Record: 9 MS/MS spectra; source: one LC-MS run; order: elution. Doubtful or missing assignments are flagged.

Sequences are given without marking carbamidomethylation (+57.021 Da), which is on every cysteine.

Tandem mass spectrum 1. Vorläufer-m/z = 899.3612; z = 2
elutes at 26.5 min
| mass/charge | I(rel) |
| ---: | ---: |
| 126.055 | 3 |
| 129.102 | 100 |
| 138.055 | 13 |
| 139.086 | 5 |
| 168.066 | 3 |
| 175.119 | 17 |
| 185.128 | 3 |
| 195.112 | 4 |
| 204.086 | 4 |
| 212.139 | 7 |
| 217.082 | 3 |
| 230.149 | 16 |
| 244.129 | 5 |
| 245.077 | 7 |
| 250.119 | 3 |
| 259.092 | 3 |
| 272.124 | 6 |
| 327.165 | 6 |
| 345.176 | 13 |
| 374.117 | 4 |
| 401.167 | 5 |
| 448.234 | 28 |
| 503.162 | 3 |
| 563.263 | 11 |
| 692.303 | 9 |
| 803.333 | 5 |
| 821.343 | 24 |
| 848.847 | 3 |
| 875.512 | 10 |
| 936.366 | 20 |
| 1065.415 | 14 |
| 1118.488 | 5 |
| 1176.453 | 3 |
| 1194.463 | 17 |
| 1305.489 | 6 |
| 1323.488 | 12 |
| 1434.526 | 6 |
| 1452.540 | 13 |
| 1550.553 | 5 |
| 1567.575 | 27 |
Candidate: TKDEEEEDEEDCIR via the M+1 peak (prob. 99%)
Calculated monoisotopic mass: 1795.7054 Da | Explained intensity: 63% | Precursor neutral mass: 1796.708 Da (M+1 peak)
Peak annotations:
m/z 175.119: y1
m/z 448.234: y3
m/z 563.263: y4
m/z 692.303: y5
m/z 821.343: y6
m/z 936.366: y7
m/z 1065.415: y8
m/z 1194.463: y9
m/z 1323.488: y10
m/z 1452.540: y11
m/z 1567.575: y12
m/z 230.149: b2
m/z 345.176: b3
m/z 803.333: y6-18
m/z 1176.453: y9-18
m/z 1305.489: y10-18
m/z 1434.526: y11-18
m/z 1550.553: y12-17
m/z 212.139: b2-18
m/z 327.165: b3-18
m/z 217.082: internal DE-28
m/z 244.129: internal KD
m/z 245.077: internal DE
m/z 259.092: internal EE
m/z 374.117: internal DEE
m/z 503.162: internal DEEE

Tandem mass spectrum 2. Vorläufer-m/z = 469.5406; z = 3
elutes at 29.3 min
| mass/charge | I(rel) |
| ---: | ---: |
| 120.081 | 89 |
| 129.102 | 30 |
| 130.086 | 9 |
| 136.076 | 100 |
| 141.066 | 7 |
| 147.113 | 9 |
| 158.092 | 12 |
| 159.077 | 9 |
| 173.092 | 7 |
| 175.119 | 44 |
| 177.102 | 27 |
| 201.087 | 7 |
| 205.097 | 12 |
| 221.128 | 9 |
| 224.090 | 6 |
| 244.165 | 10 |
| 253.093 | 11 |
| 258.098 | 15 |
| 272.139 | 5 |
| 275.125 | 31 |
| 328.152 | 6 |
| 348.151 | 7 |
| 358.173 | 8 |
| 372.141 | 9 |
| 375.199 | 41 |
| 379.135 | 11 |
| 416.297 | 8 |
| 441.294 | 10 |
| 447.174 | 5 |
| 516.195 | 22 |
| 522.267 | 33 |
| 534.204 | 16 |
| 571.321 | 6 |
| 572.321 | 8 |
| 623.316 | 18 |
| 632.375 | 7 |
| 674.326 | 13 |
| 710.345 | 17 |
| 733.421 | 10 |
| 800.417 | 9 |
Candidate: HHDGSYSTFGE(me)R (prob. 90%)
Calculated monoisotopic mass: 1405.6011 Da | Precursor mass error: -0.8 ppm | Explained intensity: 73% | Precursor neutral mass: 1405.600 Da
Peak annotations:
m/z 175.119: y1
m/z 375.199: y3
m/z 522.267: y4
m/z 623.316: y5
m/z 710.345: y6
m/z 275.125: b2
m/z 447.174: b4
m/z 224.090: b4^2
m/z 534.204: b5
m/z 158.092: y1-17
m/z 358.173: y3-17
m/z 372.141: b3-18
m/z 516.195: b5-18
m/z 173.092: internal GE(me)-28
m/z 177.102: internal FG-28
m/z 201.087: internal GE(me)
m/z 205.097: internal FG
m/z 253.093: internal HD
m/z 120.081: immonium F
m/z 136.076: immonium Y

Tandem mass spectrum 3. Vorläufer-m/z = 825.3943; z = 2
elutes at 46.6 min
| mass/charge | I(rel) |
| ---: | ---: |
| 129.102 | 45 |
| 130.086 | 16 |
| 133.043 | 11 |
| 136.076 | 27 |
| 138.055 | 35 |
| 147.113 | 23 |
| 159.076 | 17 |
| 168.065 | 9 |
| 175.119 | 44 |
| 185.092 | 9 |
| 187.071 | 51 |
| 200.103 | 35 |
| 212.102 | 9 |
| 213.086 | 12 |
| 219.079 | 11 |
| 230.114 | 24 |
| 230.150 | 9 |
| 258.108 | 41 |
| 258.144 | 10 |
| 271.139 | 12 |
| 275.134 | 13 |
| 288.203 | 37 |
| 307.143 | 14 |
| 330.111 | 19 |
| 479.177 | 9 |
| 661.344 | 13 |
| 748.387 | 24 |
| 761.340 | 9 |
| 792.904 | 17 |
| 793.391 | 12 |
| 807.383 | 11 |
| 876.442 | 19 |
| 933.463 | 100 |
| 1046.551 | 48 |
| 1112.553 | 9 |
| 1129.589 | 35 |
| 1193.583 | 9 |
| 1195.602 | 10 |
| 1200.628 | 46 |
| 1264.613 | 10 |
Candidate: GEAQAM(ox)LGQSTE(me)ELR (prob. 45%) or GEAQAM(ox)LGQSTEE(me)LR (prob. 45%)
Precursor neutral mass: 1648.774 Da
Peak annotations, taking the likeliest candidate:
m/z 175.119: y1
m/z 288.203: y2
m/z 661.344: y5
m/z 748.387: y6
m/z 876.442: y7
m/z 933.463: y8
m/z 1046.551: y9
m/z 1193.583: y10
m/z 1264.613: y11
m/z 187.071: b2
m/z 258.108: b3
m/z 1129.589: y10-64
m/z 1200.628: y11-64
m/z 159.076: a2
m/z 230.114: a3
m/z 793.391: precursor-64^2
m/z 200.103: internal AQ
m/z 219.079: internal AM(ox)
m/z 271.139: internal AQA

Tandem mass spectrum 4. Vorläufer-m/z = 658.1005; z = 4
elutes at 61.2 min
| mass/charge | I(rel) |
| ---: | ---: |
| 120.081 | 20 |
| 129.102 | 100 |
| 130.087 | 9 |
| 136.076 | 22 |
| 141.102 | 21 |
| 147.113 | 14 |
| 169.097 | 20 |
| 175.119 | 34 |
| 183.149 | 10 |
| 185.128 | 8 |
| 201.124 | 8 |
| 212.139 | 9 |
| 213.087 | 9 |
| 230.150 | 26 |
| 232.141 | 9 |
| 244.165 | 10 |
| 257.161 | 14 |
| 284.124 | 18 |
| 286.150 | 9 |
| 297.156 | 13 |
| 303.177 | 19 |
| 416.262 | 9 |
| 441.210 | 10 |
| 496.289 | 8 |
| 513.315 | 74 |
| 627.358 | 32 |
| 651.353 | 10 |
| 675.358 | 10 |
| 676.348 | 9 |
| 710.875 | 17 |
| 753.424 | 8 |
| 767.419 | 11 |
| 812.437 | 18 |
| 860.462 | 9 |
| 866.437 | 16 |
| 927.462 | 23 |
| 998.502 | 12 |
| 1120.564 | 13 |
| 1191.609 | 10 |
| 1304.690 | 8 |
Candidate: TKTETITGFRVDAIPAN(deam)GQNPIQR via the M+1 peak (prob. 90%)
Calculated monoisotopic mass: 2627.3667 Da | Explained intensity: 60% | Precursor neutral mass: 2628.373 Da (M+1 peak)
Peak annotations:
m/z 175.119: y1
m/z 303.177: y2
m/z 416.262: y3
m/z 513.315: y4
m/z 257.161: y4^2
m/z 627.358: y5
m/z 812.437: y7
m/z 927.462: y8
m/z 998.502: y9
m/z 230.150: b2
m/z 675.358: b12^2
m/z 710.875: b13^2
m/z 767.419: b14^2
m/z 286.150: y2-17
m/z 496.289: y4-17
m/z 1191.609: y11-17
m/z 212.139: b2-18
m/z 141.102: internal PA-28
m/z 169.097: internal PA
m/z 185.128: internal AI
m/z 284.124: internal PAN(deam)
m/z 120.081: immonium F

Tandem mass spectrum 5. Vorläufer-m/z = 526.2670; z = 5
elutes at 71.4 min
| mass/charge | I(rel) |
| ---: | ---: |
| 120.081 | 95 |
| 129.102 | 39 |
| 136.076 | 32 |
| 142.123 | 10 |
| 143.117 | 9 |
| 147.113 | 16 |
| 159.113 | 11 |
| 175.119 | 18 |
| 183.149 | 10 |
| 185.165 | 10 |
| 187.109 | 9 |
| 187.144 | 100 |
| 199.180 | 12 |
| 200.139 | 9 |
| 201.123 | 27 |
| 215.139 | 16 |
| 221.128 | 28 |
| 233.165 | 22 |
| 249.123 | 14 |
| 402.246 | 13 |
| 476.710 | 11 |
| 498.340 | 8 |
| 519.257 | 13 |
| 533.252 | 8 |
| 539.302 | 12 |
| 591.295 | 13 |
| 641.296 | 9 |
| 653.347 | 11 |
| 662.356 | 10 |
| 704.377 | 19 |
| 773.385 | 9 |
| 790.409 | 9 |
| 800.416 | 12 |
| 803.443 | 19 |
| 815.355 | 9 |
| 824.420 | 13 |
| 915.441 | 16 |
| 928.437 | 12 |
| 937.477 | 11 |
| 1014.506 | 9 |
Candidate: TILDDLRAEDHFSVVDFNHNIR via the M+1 peak (prob. 90%)
Calculated monoisotopic mass: 2625.2936 Da | Explained intensity: 44% | Precursor neutral mass: 2626.299 Da (M+1 peak)
Peak annotations:
m/z 175.119: y1
m/z 402.246: y3
m/z 539.302: y4
m/z 653.347: y5
m/z 800.416: y6
m/z 915.441: y7
m/z 1014.506: y8
m/z 215.139: b2
m/z 187.144: a2
m/z 159.113: internal SV-28
m/z 187.109: internal SV
m/z 120.081: immonium F

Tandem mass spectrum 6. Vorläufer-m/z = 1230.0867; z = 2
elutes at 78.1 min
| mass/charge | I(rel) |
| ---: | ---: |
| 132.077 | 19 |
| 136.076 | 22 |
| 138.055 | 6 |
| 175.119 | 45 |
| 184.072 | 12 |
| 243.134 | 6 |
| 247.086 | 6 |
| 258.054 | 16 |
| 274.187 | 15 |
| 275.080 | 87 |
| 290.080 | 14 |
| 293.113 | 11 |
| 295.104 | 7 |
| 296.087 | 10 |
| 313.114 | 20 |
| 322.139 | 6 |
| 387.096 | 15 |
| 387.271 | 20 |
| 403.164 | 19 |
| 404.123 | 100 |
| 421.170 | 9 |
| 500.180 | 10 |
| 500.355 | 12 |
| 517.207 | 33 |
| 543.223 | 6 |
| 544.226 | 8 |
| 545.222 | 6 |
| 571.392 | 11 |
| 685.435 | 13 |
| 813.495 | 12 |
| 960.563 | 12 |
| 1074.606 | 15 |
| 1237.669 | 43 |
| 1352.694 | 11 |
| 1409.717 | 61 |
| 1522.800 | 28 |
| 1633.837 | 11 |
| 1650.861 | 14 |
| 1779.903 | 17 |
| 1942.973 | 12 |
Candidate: NCELYEQLGDYNFQNALLVR (prob. 99%)
Calculated monoisotopic mass: 2458.1587 Da | Precursor mass error: +0.1 ppm | Explained intensity: 87% | Precursor neutral mass: 2458.159 Da
Peak annotations:
m/z 175.119: y1
m/z 274.187: y2
m/z 387.271: y3
m/z 500.355: y4
m/z 571.392: y5
m/z 685.435: y6
m/z 813.495: y7
m/z 960.563: y8
m/z 1074.606: y9
m/z 1237.669: y10
m/z 1352.694: y11
m/z 1409.717: y12
m/z 1522.800: y13
m/z 1650.861: y14
m/z 1779.903: y15
m/z 1942.973: y16
m/z 275.080: b2
m/z 404.123: b3
m/z 517.207: b4
m/z 1633.837: y14-17
m/z 258.054: b2-17
m/z 387.096: b3-17
m/z 500.180: b4-17
m/z 247.086: a2
m/z 243.134: internal EL
m/z 290.080: internal CE
m/z 293.113: internal YE
m/z 403.164: internal CEL
m/z 421.170: internal YEQ
m/z 136.076: immonium Y

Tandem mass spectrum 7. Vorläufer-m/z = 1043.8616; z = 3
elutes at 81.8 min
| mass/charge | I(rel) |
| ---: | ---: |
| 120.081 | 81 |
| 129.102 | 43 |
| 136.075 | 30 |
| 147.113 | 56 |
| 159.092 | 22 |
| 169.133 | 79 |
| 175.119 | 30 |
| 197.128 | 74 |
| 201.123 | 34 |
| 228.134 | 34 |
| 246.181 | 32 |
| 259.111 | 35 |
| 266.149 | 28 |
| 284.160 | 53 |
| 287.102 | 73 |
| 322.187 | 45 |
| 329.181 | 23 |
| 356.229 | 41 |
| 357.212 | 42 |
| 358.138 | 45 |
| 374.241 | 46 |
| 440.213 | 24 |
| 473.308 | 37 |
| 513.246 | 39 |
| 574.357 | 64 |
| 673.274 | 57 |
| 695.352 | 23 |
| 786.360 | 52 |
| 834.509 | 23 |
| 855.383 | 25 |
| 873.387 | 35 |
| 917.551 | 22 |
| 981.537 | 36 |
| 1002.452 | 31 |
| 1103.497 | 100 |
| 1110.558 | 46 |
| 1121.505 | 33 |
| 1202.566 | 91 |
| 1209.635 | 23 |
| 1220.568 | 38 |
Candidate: DLFHCISFTVPVSSSIEEVM(ox)FLTVQVK via the M+1 peak (prob. 99%)
Calculated monoisotopic mass: 3127.5610 Da | Explained intensity: 77% | Precursor neutral mass: 3128.563 Da (M+1 peak)
Peak annotations:
m/z 147.113: y1
m/z 246.181: y2
m/z 374.241: y3
m/z 473.308: y4
m/z 574.357: y5
m/z 834.509: y7
m/z 981.537: y8
m/z 513.246: b4
m/z 673.274: b5
m/z 786.360: b6
m/z 873.387: b7
m/z 1121.505: b9
m/z 1220.568: b10
m/z 129.102: y1-18
m/z 356.229: y3-18
m/z 357.212: y3-17
m/z 917.551: y8-64
m/z 855.383: b7-18
m/z 1002.452: b8-18
m/z 1103.497: b9-18
m/z 1202.566: b10-18
m/z 201.123: a2
m/z 169.133: internal VP-28
m/z 197.128: internal VP
m/z 228.134: internal VQ
m/z 266.149: internal PVS-18
m/z 284.160: internal PVS
m/z 329.181: internal TVQ
m/z 120.081: immonium F

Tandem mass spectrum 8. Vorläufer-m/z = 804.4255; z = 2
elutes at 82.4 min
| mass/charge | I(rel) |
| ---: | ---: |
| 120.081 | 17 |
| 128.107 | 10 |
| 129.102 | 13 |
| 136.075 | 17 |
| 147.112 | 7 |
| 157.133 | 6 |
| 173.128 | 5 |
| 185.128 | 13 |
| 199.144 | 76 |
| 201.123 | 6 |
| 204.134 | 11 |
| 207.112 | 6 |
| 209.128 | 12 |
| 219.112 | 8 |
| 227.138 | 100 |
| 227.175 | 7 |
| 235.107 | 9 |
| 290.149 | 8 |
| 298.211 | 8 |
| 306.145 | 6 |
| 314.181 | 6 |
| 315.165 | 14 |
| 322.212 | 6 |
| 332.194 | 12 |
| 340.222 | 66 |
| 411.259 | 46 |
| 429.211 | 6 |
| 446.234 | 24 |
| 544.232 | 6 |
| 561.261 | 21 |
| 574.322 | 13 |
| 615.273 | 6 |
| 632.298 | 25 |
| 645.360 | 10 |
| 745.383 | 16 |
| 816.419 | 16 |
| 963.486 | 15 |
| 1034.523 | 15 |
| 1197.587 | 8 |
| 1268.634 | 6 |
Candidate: (ac)-ALLAYAFALADNQGK (prob. 90%)
Calculated monoisotopic mass: 1606.8355 Da | Precursor mass error: +0.6 ppm | Explained intensity: 97% | Precursor neutral mass: 1606.836 Da
Peak annotations:
m/z 147.112: y1
m/z 204.134: y2
m/z 332.194: y3
m/z 446.234: y4
m/z 561.261: y5
m/z 632.298: y6
m/z 745.383: y7
m/z 816.419: y8
m/z 963.486: y9
m/z 1034.523: y10
m/z 1197.587: y11
m/z 1268.634: y12
m/z 227.138: b2
m/z 340.222: b3
m/z 411.259: b4
m/z 574.322: b5
m/z 645.360: b6
m/z 129.102: y1-18
m/z 314.181: y3-18
m/z 315.165: y3-17
m/z 429.211: y4-17
m/z 544.232: y5-17
m/z 615.273: y6-17
m/z 209.128: b2-18
m/z 322.212: b3-18
m/z 199.144: a2
m/z 157.133: internal LA-28
m/z 185.128: internal LA
m/z 207.112: internal AY-28
m/z 219.112: internal AF
m/z 227.175: internal LL
m/z 235.107: internal AY
m/z 290.149: internal AFA
m/z 298.211: internal LLA
m/z 306.145: internal AYA
m/z 120.081: immonium F
m/z 136.075: immonium Y

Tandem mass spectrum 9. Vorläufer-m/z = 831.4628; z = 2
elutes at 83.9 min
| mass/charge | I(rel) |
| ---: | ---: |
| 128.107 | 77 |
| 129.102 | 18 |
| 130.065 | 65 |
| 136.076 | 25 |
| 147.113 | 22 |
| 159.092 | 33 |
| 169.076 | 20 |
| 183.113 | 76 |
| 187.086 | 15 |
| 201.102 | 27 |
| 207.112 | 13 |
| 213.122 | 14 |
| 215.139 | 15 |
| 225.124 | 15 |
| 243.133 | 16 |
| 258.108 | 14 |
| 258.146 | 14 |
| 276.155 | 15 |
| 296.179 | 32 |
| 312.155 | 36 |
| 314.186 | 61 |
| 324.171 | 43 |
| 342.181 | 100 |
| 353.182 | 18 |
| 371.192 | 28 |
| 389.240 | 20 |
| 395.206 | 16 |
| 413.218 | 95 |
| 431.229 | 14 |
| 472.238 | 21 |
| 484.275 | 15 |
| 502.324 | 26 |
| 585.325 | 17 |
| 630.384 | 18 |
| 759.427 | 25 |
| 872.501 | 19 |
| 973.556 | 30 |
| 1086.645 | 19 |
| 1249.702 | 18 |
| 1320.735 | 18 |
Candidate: (ac)-LWAYLTIEQLLEK (prob. 80%) or something else (prob. 20%)
Precursor neutral mass: 1660.911 Da
Peak annotations:
m/z 147.113: y1
m/z 276.155: y2
m/z 389.240: y3
m/z 502.324: y4
m/z 630.384: y5
m/z 759.427: y6
m/z 872.501: y7
m/z 973.556: y8
m/z 1086.645: y9
m/z 1249.702: y10
m/z 1320.735: y11
m/z 342.181: b2
m/z 413.218: b3
m/z 129.102: y1-18
m/z 258.146: y2-18
m/z 324.171: b2-18
m/z 395.206: b3-18
m/z 128.107: a1
m/z 314.186: a2
m/z 215.139: internal LT
m/z 225.124: internal IE-18
m/z 243.133: internal IE
m/z 258.108: internal EQ
m/z 353.182: internal IEQ-18
m/z 371.192: internal IEQ
m/z 472.238: internal TIEQ
m/z 484.275: internal IEQL
m/z 136.076: immonium Y
m/z 159.092: immonium W

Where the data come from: Proteolysis: trypsin. The instrument was Q Exactive.